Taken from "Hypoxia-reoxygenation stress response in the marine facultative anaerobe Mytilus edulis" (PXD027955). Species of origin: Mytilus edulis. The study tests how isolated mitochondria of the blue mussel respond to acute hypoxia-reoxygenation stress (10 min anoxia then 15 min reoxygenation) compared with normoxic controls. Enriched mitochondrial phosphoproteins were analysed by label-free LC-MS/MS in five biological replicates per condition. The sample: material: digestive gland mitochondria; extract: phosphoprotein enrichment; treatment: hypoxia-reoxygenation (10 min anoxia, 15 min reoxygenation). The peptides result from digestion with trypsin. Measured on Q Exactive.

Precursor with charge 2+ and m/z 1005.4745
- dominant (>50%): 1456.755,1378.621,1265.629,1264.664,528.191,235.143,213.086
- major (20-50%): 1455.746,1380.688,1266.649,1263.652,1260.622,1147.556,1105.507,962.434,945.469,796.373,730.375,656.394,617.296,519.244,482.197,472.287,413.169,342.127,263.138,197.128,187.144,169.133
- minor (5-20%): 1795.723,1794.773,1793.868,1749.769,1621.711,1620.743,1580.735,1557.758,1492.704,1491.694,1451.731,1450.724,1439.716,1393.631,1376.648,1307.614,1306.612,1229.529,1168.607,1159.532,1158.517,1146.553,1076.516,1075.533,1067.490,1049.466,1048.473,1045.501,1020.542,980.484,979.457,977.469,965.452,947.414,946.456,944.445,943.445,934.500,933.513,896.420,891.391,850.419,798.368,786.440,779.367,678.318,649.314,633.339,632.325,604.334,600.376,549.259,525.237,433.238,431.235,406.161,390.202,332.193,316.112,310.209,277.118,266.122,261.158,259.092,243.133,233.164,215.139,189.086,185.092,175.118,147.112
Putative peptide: LFEELIC[Carbamidomethyl]C[Carbamidomethyl]SQLGEQQR 99%
Modified residues: carbamidomethylation on C7 and carbamidomethylation on C8; Share of listed intensity explained: 19%; Bonds covered: 10 of 15; Source protein: SRGAP (MEDL_34433, A0A8S3SLG4); Protein's organism: Mytilus edulis; Neutral mass: 2008.934 Da; Order not fixed by the main ion series: L1-F2, I6-C7, S9-Q10, G12-E13
What each peak is: 175.12 (y(1)+) | 233.16 (a(2)+) | 261.16 (b(2)+) | 390.20 (b(3)+) | 431.24 (y(3)+) | 519.24 (b(4)+) | 604.33 (a(5)+) | 617.30 (y(5)+) | 632.33 (b(5)+) | 730.38 (y(6)+) | 945.47 (y(8)+) | 1105.51 (y(9)+) | 1378.62 (y(11)+) | 1393.63 (b(11)+) | 1491.69 (y(12)+) | 1492.70 (y(12)+ iso1) | 1620.74 (y(13)+) | 1749.77 (y(14)+)